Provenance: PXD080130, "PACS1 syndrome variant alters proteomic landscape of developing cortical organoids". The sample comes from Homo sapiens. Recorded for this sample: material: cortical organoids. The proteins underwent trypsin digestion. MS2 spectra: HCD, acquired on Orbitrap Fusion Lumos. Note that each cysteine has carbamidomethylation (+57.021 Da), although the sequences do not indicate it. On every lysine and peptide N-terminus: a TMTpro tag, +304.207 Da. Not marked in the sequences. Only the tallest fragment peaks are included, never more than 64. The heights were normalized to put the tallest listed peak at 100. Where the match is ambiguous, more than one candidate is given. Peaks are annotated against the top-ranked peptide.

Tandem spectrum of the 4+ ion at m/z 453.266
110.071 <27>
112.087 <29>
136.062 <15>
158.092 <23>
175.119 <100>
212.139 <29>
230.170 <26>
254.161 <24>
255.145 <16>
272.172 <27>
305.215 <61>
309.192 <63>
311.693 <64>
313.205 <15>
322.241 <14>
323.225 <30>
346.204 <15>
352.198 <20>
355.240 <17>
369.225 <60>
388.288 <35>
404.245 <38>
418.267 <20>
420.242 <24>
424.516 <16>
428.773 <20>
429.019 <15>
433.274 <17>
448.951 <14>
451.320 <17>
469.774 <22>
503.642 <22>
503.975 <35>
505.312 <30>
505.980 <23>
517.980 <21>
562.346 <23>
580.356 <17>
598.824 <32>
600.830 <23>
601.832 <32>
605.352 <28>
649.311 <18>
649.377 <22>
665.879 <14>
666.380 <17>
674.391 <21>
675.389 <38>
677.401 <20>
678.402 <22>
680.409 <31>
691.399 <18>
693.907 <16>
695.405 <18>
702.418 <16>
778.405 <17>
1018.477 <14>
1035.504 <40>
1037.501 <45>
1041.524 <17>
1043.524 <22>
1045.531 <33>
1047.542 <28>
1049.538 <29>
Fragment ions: 175.119: y1; 272.172: y2; 369.225: y3; 311.693: y5 2+; 433.274: b1; 158.092: y1-NH3; 254.161: y2-H2O; 255.145: y2-NH3; 352.198: y3-NH3; 605.352: y5-NH3; 691.399: y6-H3PO4; 346.204: y6-H3PO4 2+; 428.773: parent-H3PO4 4+; 112.087: Imm-R-NH3; 305.215: whole tag
Matches:
#1 QKRS(ph)PRPPR - firm, 99%
PTMs: phosphorylation on S4 | Molecular formula: C63[13C]14H135N22[15N]4O21P | Cleavages seen: 5 of 8 | Protein: Golgi-specific brefeldin A-resistance guanine nucleotide exchange factor 1 (GBF1, Q92538) | Position in protein: 230-238 | Protein's organism: Homo sapiens